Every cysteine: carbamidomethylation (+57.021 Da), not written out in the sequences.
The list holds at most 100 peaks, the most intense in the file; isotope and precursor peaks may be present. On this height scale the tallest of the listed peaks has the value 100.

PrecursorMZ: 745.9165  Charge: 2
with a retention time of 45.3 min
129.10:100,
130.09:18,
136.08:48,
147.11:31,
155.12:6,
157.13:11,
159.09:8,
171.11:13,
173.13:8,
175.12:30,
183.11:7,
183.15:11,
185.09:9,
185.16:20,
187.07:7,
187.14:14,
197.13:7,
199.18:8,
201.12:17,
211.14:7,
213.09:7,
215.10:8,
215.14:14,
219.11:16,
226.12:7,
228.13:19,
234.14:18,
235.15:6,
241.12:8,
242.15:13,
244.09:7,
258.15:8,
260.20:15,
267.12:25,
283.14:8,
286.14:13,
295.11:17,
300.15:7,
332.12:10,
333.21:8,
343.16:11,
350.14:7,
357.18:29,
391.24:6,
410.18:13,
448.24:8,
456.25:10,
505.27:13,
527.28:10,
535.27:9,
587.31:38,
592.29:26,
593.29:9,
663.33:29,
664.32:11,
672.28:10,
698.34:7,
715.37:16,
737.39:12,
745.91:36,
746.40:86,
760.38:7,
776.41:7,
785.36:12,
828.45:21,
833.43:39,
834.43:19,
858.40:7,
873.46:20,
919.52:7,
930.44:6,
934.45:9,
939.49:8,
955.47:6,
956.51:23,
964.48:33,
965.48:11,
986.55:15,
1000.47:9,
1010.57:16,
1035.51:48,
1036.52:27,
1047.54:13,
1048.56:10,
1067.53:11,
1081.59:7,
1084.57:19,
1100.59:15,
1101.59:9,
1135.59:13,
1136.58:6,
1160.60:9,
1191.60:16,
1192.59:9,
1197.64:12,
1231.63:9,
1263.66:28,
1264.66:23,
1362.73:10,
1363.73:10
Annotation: y1-H2O (129.10); y1-NH3 (130.09); y1 (147.11); b2-NH3 (211.14); y2 (260.20); y3 (391.24); y4 (505.27); p-NH3 2+ (737.39); p 2+ (745.91); b8 (760.38); b9 (873.46); y8 (919.52); b10 (986.55); y9 (1048.56); b11 (1100.59); b11 isotope (1101.59); y10 (1135.59); b12 (1231.63); y12 (1263.66); y12 isotope (1264.66); y13 (1362.73); y13 isotope (1363.73)
Interpretation: KVGASESTLLNMLK (99%)
PTMs: none; Elemental formula: C64H115N17O21S; Termini: one end was not made by the enzyme; Order not fixed by the main ion series: G3-A4, S7-T8

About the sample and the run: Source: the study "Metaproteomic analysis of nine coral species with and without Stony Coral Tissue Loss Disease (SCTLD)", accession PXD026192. Conditions of this sample: organism: Dichocoenia stokesii; material: coral nubbin (tissue with skeleton). Proteins were subjected to digestion with trypsin. The experiment used Orbitrap Fusion Lumos as its mass spectrometer.